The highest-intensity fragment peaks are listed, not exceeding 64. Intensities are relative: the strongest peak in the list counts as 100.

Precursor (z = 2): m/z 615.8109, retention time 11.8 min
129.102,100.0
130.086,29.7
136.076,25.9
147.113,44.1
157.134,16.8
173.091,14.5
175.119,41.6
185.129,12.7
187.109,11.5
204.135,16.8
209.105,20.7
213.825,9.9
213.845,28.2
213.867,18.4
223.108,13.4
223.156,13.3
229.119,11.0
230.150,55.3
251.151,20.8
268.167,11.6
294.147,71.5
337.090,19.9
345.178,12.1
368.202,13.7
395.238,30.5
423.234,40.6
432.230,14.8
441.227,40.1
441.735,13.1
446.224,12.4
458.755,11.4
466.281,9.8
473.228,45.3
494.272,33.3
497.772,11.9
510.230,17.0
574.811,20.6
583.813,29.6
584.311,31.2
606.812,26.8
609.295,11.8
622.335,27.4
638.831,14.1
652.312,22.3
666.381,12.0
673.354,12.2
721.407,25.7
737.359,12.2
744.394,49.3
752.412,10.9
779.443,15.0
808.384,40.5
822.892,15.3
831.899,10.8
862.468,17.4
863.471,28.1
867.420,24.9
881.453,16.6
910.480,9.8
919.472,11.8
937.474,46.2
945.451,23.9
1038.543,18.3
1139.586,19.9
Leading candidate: ATLHAQVTDM(+15.99)K (confidence 99%)
Modified residues: oxidation on M10 | Precursor error: -0.1 ppm | Share of listed intensity explained: 61% | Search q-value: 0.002 | From protein: Myosin-9 (Myh9, Q8VDD5) | Species: Mus musculus | Neutral mass: 1229.607 Da | Cleavage: one end was not made by the enzyme | Stretches of unproven order: A1-T2, T8-D9
Fragment ions:
- 147.113: y1
- 294.147: y2
- 510.230: y4
- 609.295: y5
- 737.359: y6
- 808.384: y7
- 945.451: y8
- 473.228: y8 2+
- 173.091: b2
- 423.234: b4
- 494.272: b5
- 622.335: b6
- 721.407: b7
- 937.474: b9
- 129.102: y1-H2O
- 130.086: y1-NH3
- 230.150: y2-CH4SO
- 345.178: y3-CH4SO
- 446.224: y4-CH4SO
- 673.354: y6-CH4SO
- 744.394: y7-CH4SO
- 881.453: y8-CH4SO
- 441.227: y8-CH4SO 2+
- 268.167: b3-H2O
- 919.472: b9-H2O
- 395.238: a4
- 466.281: a5
- 583.813: precursor-CH4SO 2+
- 606.812: precursor-H2O 2+
- 584.311: precursor-CH4SO 2+ isotope

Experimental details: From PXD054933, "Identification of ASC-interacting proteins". The sample derives from Mus musculus. Protease: trypsin. Spectra from Q Exactive HF, fragmentation method HCD.